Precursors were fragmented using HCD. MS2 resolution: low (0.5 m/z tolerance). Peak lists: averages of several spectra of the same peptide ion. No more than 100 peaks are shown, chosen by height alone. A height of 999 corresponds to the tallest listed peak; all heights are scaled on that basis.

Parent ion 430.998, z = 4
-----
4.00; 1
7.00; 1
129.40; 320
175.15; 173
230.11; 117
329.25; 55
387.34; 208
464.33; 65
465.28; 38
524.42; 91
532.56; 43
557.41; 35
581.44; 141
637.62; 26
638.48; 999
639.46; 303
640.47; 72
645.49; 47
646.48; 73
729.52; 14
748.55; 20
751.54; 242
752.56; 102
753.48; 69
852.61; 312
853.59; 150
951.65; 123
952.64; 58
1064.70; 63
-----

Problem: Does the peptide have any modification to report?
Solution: No reportable modification.

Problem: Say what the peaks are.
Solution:
y1: 175.15
b3: 329.25
y3: 387.34
y4: 524.42
y5: 581.44
y6: 638.48
y6 M+1: 639.46
y7: 751.54
y7 M+1: 752.56
y8: 852.61
y8 M+1: 853.59
y9: 951.65
y10: 1064.70

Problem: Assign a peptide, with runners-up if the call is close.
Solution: VNDAEKLVTIGGHVLR (prob. 99%)

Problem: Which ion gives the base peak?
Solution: m/z 638.48 is labelled y6, which refers to the last 6 residues (GGHVLR), charge 1+.

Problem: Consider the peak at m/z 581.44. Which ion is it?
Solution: The signal at m/z 581.44 corresponds to y5, namely the last 5 residues (GHVLR), charge 1+.

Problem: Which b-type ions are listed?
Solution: b3.

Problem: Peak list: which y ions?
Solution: y1, y3, y4, y5, y6, y7, y8, y9 and y10.